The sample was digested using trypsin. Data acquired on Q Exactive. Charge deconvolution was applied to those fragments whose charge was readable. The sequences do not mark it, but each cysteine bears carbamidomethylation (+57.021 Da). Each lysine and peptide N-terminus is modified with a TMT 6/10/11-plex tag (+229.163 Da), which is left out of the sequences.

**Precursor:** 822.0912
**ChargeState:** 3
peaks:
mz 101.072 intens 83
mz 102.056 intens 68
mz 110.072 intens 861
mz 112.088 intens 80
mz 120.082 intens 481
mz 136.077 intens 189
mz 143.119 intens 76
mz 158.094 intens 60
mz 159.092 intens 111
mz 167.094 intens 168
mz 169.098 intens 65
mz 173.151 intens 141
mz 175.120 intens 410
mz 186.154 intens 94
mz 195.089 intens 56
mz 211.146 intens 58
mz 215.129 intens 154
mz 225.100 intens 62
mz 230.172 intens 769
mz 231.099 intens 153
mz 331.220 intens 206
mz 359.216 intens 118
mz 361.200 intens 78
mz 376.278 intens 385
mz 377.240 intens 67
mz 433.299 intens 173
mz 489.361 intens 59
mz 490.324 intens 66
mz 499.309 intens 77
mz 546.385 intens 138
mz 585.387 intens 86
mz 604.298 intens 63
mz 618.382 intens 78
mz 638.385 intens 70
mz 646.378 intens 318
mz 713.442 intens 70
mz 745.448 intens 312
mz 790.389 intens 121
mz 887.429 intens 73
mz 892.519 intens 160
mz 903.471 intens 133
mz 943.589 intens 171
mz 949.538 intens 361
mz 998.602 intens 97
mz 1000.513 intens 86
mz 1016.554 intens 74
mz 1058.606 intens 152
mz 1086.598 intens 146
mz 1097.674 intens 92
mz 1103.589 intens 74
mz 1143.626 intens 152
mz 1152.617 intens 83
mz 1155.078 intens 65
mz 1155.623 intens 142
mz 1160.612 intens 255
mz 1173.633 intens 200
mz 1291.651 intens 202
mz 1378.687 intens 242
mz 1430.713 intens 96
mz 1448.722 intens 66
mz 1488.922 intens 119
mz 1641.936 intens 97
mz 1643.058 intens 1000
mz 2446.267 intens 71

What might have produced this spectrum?
* TPAFVFGHSMGSLIALECAAR (firm)

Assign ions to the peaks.
102.056 [imm E]; 110.072 [imm H]; 112.088 [imm R-NH3]; 120.082 [imm F]; 158.094 [y1-NH3]; 167.094 [internal GH-CO]; 169.098 [internal PA]; 175.120 [y1]; 195.089 [internal GH]; 225.100 [internal HS]; 230.172 [intact tag]; 331.220 [b1]; 499.309 [b3]; 618.382 [a4]; 646.378 [b4]; 745.448 [b5]; 790.389 [y7]; 892.519 [b6]; 903.471 [y8]; 949.538 [b7]; 1016.554 [y9]; 1058.606 [a8]; 1086.598 [b8]; 1103.589 [y10]; 1155.623 [b9-H2O]; 1160.612 [y11]; 1173.633 [b9]; 1291.651 [y12]; 1378.687 [y13]; 1430.713 [b12-H2O]; 1448.722 [b12]

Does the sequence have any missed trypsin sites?
It has none.